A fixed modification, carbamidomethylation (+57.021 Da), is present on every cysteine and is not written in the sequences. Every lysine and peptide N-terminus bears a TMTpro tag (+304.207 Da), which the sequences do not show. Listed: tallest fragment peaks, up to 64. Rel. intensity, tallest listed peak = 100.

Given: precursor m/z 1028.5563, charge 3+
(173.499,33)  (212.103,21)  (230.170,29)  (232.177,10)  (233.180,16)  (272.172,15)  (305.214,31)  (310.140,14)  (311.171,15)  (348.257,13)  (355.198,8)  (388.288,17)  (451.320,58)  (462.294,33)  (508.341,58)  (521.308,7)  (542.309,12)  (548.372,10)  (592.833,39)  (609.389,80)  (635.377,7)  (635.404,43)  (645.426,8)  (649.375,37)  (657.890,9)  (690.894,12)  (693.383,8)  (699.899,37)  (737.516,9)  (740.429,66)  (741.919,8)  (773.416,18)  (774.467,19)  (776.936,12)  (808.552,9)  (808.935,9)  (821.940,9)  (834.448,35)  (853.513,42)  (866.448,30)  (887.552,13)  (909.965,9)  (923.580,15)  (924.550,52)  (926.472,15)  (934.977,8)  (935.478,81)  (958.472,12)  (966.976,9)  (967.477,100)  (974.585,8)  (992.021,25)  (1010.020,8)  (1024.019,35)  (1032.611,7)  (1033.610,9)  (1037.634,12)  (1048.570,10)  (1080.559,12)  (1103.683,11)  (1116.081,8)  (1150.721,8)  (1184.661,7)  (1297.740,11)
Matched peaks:
967.477,b12++
609.389,y3
740.429,y4
451.320,y1
508.341,y2
924.550,y6
853.513,y5
592.833,b5++
649.375,b6++
699.899,b7++
1024.019,b13++
462.294,b3++
305.214,cleaved tag
866.448,b10++
992.021,y16-H2O++
773.416,b8++
923.580,b3
958.472,b12-H2O++
1080.559,b14++
1037.634,y7
690.894,b7-H2O++
542.309,b4++
1297.740,b6
737.516,b1
808.552,b2
808.935,b9++
909.965,b11++
1116.081,b15++
1150.721,y8
1184.661,b5
Suggested sequence: KADCTITM[+15.9949]ADSDLLALMTGK
Match confidence: 99%
Molecular formula: C113[13C]21H230N26[15N]6O42S3 | Precursor mass error: -2.1 ppm | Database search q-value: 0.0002

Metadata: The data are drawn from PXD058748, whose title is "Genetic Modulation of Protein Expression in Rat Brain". Taxon: Rattus norvegicus. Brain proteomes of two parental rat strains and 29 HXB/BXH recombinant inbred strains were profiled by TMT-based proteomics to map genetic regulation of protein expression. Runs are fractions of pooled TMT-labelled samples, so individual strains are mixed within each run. Conditions of this sample: material: whole brain. The digestion used trypsin. Run on Orbitrap Fusion, fragmented with HCD.